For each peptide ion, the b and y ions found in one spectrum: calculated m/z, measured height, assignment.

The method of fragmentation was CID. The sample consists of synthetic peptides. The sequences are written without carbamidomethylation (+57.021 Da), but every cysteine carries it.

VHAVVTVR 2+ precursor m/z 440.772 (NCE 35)
175.12	4	y1
237.13	61	b2
237.66	6	y4 2+
308.17	21	b3
375.24	7	y3
391.24	57	y7 2+
407.24	9	b4
474.30	15	y4
506.31	4	b5
573.37	27	y5
644.41	100	y6
706.42	1	b7

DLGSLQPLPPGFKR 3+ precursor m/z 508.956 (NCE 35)
229.12	8	b2
286.14	1	b3
351.21	5	y6 2+
373.17	2	b4
456.28	14	y8 2+
486.26	2	b5
520.31	3	y9 2+
576.85	5	y10 2+
614.31	2	b6
620.36	5	y11 2+
648.87	100	y12 2+
701.41	2	y6

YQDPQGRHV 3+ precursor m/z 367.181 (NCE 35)
292.13	15	b2
298.67	1	y5 2+
347.19	100	y6 2+
404.71	64	y7 2+
407.16	25	b3
468.27	16	y4
491.73	5	b8 2+

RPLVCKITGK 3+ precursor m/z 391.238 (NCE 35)
147.11	18	y1
204.13	18	y2
209.64	8	y4 2+
233.66	3	b4 2+
254.16	28	b2
273.68	9	y5 2+
305.18	64	y3
313.68	11	b5 2+
353.70	43	y6 2+
367.25	99	b3
377.72	12	b6 2+
403.23	8	y7 2+
418.27	95	y4
434.27	46	b7 2+
459.78	9	y8 2+
466.31	100	b4
484.79	15	b8 2+
508.30	31	y9 2+
513.30	41	b9 2+
546.36	45	y5
626.34	58	b5
706.39	32	y6
754.44	19	b6
805.46	3	y7
867.52	2	b7

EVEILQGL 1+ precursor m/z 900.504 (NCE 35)
317.18	6	y3
358.16	16	b3
430.27	23	y4
471.24	42	b4
543.35	13	y5
584.33	75	b5
672.39	12	y6
712.39	100	b6
769.41	86	b7

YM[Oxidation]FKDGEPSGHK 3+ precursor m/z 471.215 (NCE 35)
147.11	3	y1
263.14	45	y5 2+
284.17	2	y2
293.64	3	b4 2+
311.11	22	b2
341.19	4	y3
351.15	5	b5 2+
356.17	11	y7 2+
379.66	8	b6 2+
413.69	4	y8 2+
428.23	14	y4
444.18	100	b7 2+
458.17	11	b3
477.74	2	y9 2+
492.71	5	b8 2+
525.28	79	y5
536.23	3	b9 2+
551.27	84	y10 2+
564.74	1	b10 2+
586.27	3	b4
624.79	26	y11 2+
633.27	20	b11 2+
654.32	2	y6
701.30	11	b5
711.34	3	y7
758.32	2	b6
826.37	4	y8
887.36	34	b7